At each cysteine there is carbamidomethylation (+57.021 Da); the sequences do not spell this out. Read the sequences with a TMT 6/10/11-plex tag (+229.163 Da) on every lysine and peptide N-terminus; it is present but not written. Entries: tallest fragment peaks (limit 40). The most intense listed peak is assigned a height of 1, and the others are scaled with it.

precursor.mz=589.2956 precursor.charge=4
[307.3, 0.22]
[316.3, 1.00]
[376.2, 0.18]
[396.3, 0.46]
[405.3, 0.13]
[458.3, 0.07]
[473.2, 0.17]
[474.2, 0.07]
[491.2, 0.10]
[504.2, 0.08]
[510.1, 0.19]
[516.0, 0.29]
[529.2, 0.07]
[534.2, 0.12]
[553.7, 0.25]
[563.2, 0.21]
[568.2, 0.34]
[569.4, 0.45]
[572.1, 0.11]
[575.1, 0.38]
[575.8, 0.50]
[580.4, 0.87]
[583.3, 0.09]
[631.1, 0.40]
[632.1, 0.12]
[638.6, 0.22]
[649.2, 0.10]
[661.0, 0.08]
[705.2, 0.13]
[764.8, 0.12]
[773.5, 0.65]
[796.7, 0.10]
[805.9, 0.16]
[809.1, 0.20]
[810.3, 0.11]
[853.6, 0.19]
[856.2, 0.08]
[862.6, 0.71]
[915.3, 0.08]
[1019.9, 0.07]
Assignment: SCGSSTPDEFPTDIPGTK
ID confidence: 0.90
Modifications: only the fixed ones | Calculated monoisotopic mass: 2353.1513 Da | Mass error: +0.8 ppm | From protein: Eukaryotic translation initiation factor 2 subunit 3, X-linked (Eif2s3x, Q9Z0N1) | Location: 104-121 | Protein's organism: Mus musculus | Precursor neutral mass: 2353.153 Da | Residues whose order the peaks leave open: C2-T6, P7-E9, P11-D13, P15-T17
Explained peaks: {"y4++": 316.3, "y1": 376.2, "b6++": 405.3, "y8++": 529.2, "y3 or b3": 534.2, "b9++": 575.8, "y4": 631.1, "y4 isotope": 632.1, "b10++": 649.2, "y12++": 773.5, "b13-H2O++": 796.7, "b13++": 805.9, "b6": 809.1, "b14++": 862.6, "y17++": 1019.9}

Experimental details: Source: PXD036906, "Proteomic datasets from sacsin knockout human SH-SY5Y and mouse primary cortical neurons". Taxonomy: Mus musculus. Protein digestion was performed with trypsin. Precursor fragmentation: CID. Low-resolution MS/MS; allow 0.5 m/z on fragment masses.